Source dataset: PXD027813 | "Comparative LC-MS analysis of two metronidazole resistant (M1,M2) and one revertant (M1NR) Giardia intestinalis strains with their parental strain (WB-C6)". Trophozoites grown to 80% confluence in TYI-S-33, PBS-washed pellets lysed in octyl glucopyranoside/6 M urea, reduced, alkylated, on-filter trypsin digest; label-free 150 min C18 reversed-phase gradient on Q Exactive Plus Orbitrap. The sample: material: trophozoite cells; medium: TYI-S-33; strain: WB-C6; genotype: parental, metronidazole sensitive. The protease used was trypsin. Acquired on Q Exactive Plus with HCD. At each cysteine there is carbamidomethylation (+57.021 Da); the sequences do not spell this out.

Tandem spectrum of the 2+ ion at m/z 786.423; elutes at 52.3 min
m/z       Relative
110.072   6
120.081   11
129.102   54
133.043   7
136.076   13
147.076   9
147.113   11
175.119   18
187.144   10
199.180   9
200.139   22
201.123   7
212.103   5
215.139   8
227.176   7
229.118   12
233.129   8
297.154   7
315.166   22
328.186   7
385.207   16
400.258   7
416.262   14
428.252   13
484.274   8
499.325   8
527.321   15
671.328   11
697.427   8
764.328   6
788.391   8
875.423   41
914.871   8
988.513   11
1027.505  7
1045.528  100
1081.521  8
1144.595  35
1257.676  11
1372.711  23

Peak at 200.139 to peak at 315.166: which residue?
The peaks are 115.027 apart, matching aspartate (D) with residue mass 115.027.

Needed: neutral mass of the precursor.
(m/z − 1.00728) × 2 = 1570.831 Da.

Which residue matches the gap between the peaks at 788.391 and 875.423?
A residue mass of 87.032, that of serine (S), matches the observed gap of 87.032.

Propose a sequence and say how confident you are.
AKDLVGLSQEDLQR
Match confidence: almost certain

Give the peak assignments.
{"y1": 175.119, "y3": 416.262, "y6": 788.391, "y7": 875.423, "y8": 988.513, "y9": 1045.528, "y10": 1144.595, "y11": 1257.676, "y12": 1372.711, "b2": 200.139, "b3": 315.166, "b4": 428.252, "b5": 527.321, "b7": 697.427, "b3-H2O": 297.154, "a4": 400.258, "a5": 499.325, "internal LS": 201.123, "internal DL": 229.118, "internal DLV": 328.186, "internal DLVG": 385.207}

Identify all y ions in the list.
y1, y3, y6, y7, y8, y9, y10, y11 and y12.